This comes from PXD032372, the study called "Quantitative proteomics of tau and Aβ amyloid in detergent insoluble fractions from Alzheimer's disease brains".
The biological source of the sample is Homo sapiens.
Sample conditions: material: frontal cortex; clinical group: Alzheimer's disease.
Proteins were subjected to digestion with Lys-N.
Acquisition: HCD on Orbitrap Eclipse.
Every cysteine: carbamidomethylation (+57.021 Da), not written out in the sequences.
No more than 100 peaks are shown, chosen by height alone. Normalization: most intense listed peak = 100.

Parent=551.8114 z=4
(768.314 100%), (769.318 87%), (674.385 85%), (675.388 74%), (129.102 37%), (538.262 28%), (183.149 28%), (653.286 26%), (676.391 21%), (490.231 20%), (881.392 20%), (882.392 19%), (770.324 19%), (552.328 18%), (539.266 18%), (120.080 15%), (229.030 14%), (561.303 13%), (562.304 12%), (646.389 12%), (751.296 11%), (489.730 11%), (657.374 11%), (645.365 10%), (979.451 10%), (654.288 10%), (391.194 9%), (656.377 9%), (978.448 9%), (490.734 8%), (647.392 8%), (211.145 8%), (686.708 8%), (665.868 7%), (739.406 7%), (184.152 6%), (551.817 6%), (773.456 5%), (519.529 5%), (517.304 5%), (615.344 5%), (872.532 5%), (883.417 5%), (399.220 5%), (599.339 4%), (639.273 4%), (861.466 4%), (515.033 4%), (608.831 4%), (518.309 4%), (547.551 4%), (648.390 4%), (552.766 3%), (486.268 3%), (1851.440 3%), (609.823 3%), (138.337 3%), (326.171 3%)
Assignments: 120.080 is F immonium; 517.304 is y4; 518.309 is y4 iso1; 547.551 is p-NH3⁴⁺; 599.339 is b5; 615.344 is y10²⁺; 645.365 is y5; 665.868 is y11²⁺; 739.406 is y12²⁺; 773.456 is y6; 872.532 is y7
Possible sequences:
#1 KEILDKFTEEVVKQTQRI, 0.90
Mods: none | Molecular formula: C98H166N26O31 | Calculated mass: 2203.2212 Da | Precursor error: -2.1 ppm | Cleavages seen: 8 of 17 | Protein's organism: Homo sapiens | Neutral mass: 2203.216 Da
Another precursor seems to contribute: KFVEGLPINDFSRE, charge 3, m/z 550.95; its peaks: 391.194 is y3; 538.262 is y4; 561.303 is b5; 653.286 is y5; 674.385 is b6